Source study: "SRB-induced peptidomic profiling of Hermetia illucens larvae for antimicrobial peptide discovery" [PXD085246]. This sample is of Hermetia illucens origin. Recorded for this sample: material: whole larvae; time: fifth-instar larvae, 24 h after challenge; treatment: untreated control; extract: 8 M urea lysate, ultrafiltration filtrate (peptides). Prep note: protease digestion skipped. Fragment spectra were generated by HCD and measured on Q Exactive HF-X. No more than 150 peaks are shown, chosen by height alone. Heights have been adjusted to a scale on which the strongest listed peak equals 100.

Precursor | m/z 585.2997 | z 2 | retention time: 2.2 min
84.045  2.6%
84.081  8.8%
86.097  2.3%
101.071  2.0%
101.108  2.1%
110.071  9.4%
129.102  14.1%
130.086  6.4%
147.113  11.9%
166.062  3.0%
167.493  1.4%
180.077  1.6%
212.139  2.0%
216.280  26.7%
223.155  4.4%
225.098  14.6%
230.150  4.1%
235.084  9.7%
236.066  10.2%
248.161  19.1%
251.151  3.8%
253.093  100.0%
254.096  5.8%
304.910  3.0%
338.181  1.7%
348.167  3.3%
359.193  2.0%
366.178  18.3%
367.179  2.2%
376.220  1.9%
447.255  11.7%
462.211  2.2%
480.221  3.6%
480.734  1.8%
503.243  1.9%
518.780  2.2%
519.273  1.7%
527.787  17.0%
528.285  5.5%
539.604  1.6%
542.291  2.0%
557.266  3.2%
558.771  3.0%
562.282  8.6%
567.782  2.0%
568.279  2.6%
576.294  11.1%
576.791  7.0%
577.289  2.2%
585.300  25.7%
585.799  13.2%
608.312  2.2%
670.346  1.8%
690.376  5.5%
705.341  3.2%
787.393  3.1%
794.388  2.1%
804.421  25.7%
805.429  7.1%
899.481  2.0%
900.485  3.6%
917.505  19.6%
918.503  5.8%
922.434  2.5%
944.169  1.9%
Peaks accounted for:
147.113  y1 +K
248.161  y2 +T
376.220  y3 +Q
447.255  y4 +A
562.282  y5 +D
690.376  y6 +K
804.421  y7 +N
917.505  y8 +I
527.787  y9^2 +H
253.093  b2 +DH
366.178  b3 +I
480.221  b4 +N
608.312  b5 +K
794.388  b7 +DA
922.434  b8 +Q
129.102  y1-H2O
130.086  y1-NH3
230.150  y2-H2O
359.193  y3-NH3
787.393  y7-NH3
900.485  y8-NH3
518.780  y9-H2O^2
519.273  y9-NH3^2
235.084  b2-H2O
348.167  b3-H2O
462.211  b4-H2O
705.341  b6-H2O
503.243  b9-H2O^2
225.098  a2
338.181  a3
576.294  p-H2O^2
585.300  p^2
223.155  int. HI-CO
251.151  int. HI
84.045  Q-NH3 immonium
84.081  K-NH3 immonium
86.097  L/I immonium
101.071  Q immonium
101.108  K immonium
110.071  H immonium
254.096  b2 M+1
367.179  b3 M+1
528.285  y9^2 M+1
576.791  p-H2O^2 M+1
577.289  p-H2O^2 M+2
585.799  p^2 M+1
805.429  y7 M+1
918.503  y8 M+1
Rank 1: DHINKDAQTK
Confidence in the match: 0.99
Mods: none | Chemical formula: C48H80N16O18 | Theoretical neutral mass: 1168.5836 Da | Mass error: +1.0 ppm | Matched intensity: 86% | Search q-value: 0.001 | Neutral mass: 1168.585 Da | Order taken from the database: none